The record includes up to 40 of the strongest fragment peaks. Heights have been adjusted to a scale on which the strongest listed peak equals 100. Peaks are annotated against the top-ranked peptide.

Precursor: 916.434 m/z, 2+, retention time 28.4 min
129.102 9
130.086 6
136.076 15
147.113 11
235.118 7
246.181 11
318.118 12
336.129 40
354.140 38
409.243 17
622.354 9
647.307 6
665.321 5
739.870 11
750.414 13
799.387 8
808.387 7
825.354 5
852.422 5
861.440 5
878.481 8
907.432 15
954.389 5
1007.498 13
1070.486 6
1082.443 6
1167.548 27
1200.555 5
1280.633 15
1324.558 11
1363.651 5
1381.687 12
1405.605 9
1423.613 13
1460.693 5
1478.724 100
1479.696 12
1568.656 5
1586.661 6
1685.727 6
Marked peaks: y1 (147.113), y2 (246.181), y3 (409.243), y6 (622.354), y8 (750.414), y9 (878.481), y10 (1007.498), y11 (1167.548), y12 (1280.633), y13 (1381.687), y14 (1478.724), y14 2+ (739.870), y15 2+ (808.387), b3 (354.140), b6 (665.321), b7 (825.354), b8 (954.389), b9 (1082.443), b13 (1324.558), b14 (1423.613), b15 (1586.661), b16 (1685.727), y1-H2O (129.102), y1-NH3 (130.086), y9-NH3 (861.440), y13-H2O (1363.651), y14-H2O (1460.693), y15-H2O 2+ (799.387), b3-H2O (336.129), b6-H2O (647.307), b14-H2O (1405.605), b15-H2O (1568.656), precursor-H2O 2+ (907.432), internal HP (235.118), imm. Y (136.076)
Best match: ESHPTLC(cam)EQGAGGVYVK, 99%
Mods: carbamidomethylation on C7

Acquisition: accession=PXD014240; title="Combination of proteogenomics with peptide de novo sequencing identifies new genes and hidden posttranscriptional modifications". Material from Sordaria macrospora was analysed. Conditions of this sample: strain: R19027 (wild type); genotype: wild type; genome: PRJNA391581; material: mycelium; time: 7 days; medium: BMM liquid medium; method: trypsin digestion, pH 8. Digestion protease: trypsin.